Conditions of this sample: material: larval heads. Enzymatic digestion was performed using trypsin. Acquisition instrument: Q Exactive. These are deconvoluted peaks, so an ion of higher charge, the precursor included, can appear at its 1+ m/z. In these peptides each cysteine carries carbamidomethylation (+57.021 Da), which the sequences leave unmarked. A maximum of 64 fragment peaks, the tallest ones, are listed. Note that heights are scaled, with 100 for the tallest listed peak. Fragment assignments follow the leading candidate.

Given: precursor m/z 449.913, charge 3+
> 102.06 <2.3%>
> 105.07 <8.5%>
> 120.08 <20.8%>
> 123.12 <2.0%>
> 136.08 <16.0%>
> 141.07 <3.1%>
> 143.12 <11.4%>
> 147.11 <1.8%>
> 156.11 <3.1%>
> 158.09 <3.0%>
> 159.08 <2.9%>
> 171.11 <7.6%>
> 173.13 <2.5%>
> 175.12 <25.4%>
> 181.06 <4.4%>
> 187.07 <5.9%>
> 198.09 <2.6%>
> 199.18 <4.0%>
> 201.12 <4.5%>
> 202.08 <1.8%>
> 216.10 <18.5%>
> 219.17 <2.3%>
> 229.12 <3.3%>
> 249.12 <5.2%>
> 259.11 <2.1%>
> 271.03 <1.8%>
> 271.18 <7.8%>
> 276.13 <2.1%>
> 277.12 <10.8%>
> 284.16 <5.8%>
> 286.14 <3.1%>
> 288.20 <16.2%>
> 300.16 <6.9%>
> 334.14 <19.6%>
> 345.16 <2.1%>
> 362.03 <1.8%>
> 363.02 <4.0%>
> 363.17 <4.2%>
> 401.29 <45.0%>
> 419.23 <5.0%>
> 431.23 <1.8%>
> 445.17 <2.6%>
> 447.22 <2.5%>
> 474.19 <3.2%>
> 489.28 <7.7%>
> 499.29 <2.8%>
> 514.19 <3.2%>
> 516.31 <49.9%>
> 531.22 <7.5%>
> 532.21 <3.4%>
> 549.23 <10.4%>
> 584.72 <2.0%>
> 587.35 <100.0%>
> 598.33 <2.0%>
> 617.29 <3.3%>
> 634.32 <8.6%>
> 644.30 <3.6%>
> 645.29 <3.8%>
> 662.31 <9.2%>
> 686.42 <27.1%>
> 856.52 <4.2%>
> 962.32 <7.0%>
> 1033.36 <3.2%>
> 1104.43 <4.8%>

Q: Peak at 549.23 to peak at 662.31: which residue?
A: The two peaks differ by 113.08; this matches leucine or isoleucine (L/I), residue mass 113.08.

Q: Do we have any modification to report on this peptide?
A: No reportable modification.

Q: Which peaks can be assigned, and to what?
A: 587.35 y5+ | 516.31 y4+ | 401.29 y3+ | 686.42 y6+ | 175.12 y1+ | 120.08 imm. F | 334.14 int(FEG) | 216.10 b2+ | 288.20 y2+ | 143.12 int(GI-CO) | 277.12 int(FE) | 549.23 b5+ | 662.31 b6+ | 634.32 a6+ | 271.18 y2-NH3+ | 171.11 int(GI) | 531.22 b5-H2O+ | 300.16 int(EGI) | 187.07 int(EG) | 249.12 int(FE-CO) | 201.12 int(DL-CO) | 856.52 y8+ | 363.17 b3+ | 645.29 b6-NH3+ | 644.30 b6-H2O+ | 532.21 b5-NH3+ | 229.12 int(DL) | 474.19 b4-H2O+ | 286.14 int(VAD) | 158.09 y1-NH3+ | 159.08 int(EG-CO) | 499.29 y4-NH3+ | 198.09 b2-H2O+ | 447.22 int(FEGI) | 102.06 imm. E | 276.13 int(QF) | 345.16 b3-H2O+ | 259.11 int(FE-H2O)

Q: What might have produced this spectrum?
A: SQFEGIVADLIR - confident

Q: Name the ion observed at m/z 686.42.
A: m/z 686.42 is assigned as y6+, that is, the last 6 residues (VADLIR), charge 1+.

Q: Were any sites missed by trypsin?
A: None were missed.

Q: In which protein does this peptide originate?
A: Stress-70 protein, mitochondrial (hspa9, Q5XJ12), residues 352 to 363.